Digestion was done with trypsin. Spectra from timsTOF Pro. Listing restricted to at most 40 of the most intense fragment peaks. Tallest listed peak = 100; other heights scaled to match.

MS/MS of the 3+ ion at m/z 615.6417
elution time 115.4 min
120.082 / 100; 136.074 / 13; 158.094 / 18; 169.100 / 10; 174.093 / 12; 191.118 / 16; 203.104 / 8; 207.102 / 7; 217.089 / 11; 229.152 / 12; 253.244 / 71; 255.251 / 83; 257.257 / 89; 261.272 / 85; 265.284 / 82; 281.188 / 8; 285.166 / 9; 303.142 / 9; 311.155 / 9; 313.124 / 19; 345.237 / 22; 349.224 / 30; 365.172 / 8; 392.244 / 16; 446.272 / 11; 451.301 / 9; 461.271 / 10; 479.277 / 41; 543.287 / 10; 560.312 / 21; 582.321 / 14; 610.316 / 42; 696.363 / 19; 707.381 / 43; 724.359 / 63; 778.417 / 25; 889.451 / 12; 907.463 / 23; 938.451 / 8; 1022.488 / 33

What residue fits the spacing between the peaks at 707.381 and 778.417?
The gap amounts to 71.036; the matching residue is alanine (A) at residue mass 71.037.

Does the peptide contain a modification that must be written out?
Yes, it carries a TMTpro tag on the N-terminus.

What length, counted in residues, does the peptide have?
14 residues.

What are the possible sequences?
1. [+304.2071]-SSMNVDEAFNSLAR: 99%

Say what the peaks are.
446.272 -> y4; 560.312 -> y5; 707.381 -> y6; 778.417 -> y7; 907.463 -> y8; 1022.488 -> y9; 392.244 -> b1; 479.277 -> b2; 610.316 -> b3; 724.359 -> b4; 938.451 -> b6; 158.094 -> y1-NH3; 543.287 -> y5-NH3; 889.451 -> y8-H2O; 461.271 -> b2-H2O; 582.321 -> a3; 696.363 -> a4; 120.082 -> F immonium